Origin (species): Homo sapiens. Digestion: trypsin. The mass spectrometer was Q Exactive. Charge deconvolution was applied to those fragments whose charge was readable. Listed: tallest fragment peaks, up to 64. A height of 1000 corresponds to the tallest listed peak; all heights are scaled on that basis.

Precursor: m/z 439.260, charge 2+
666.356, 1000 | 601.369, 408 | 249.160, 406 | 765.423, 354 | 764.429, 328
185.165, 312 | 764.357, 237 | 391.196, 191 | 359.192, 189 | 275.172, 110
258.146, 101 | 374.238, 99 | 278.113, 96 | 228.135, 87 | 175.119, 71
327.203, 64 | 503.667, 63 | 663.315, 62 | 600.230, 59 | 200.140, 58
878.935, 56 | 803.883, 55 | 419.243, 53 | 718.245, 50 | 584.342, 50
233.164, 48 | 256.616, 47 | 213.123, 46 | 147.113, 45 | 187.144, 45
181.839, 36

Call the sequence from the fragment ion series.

At charge 2+, a precursor m/z of 439.260 gives a neutral mass of 876.505 Da.

y ladder from the C-terminus, baseline water + proton = 19.018:
y1 147.113: +128.095 = K
y2 275.172: +128.059 = Q
y3 374.238: +99.066 = V
y5 601.369: +227.131 = a gap that could be A + R, or L/I + N, or Q + V
y6 764.429: +163.060 = Y
Last y ion to whole peptide (MH+): 113.08 = L/I

Result: LY{227.131}VQK, incomplete where a mass is shown. Any L could be I.

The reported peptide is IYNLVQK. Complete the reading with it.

NL accounts for the 227.131 gap (calc. 227.127).
Its calculated mass is 876.507 Da, and the precursor gives 876.505.

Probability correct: 99%
Assigned peaks:
147.113: y1
249.160: a2
258.146: y2-NH3
275.172: y2
327.203: int. NLV
374.238: y3
391.196: b3
584.342: y5-NH3
601.369: y5
764.429: y6